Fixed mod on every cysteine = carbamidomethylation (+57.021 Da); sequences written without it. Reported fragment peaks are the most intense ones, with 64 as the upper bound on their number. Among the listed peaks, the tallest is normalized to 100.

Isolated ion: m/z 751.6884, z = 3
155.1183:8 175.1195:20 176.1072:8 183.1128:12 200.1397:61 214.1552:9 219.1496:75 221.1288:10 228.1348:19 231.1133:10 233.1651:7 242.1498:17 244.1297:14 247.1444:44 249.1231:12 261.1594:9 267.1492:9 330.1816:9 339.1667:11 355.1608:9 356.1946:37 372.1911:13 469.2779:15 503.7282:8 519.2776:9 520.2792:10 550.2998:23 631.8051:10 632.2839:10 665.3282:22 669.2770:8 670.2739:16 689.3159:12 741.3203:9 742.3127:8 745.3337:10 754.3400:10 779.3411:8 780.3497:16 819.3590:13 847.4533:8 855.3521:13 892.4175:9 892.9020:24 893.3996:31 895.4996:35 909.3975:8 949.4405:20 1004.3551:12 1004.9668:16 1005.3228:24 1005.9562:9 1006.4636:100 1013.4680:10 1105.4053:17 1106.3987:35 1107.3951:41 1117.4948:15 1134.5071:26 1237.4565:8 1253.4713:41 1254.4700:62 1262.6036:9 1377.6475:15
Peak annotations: 175.1195 y(1), 550.2998 y(4), 665.3282 y(5), 780.3497 y(6), 909.3975 y(7), 503.7282 y(8)²⁺, 1134.5071 y(9), 1262.6036 y(10), 631.8051 y(10)²⁺, 689.3159 y(11)²⁺, 819.3590 y(13)²⁺, 892.9020 y(14)²⁺, 949.4405 y(15)²⁺, 1013.4680 y(16)²⁺, 228.1348 b(2), 356.1946 b(3), 469.2779 b(4), 1117.4948 y(9)-NH3, 745.3337 y(12)-NH3²⁺, 339.1667 b(3)-NH3, 200.1397 a(2), 214.1552 int LQ-CO, 233.1651 int LF-CO, 242.1498 int LQ, 244.1297 int N(deam)K, 261.1594 int LF, 355.1608 int QPE, 372.1911 int N(deam)KQ, 893.3996 y(14)²⁺ iso1
Putative peptide: NLQLFMEN(deam)KQPEDDLFDR, secure
Mods: deamidation on N8; Error: +0.6 ppm; Matched intensity: 41%; Backbone bonds with an ion: 13 of 17; Protein: DNA topoisomerase 1 (TOP1, P11387); Position in protein: 550-567; Species: Homo sapiens; Neutral mass: 2252.043 Da; Stretches of unproven order: N1-L2, M6-E7, L15-D17

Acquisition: The sample was prepared from Homo sapiens. The sample: treatment: SP1 motif DNA; method: label-free; digestion: trypsin and LysC. Proteolytic enzyme: trypsin. MS/MS fragmentation: HCD.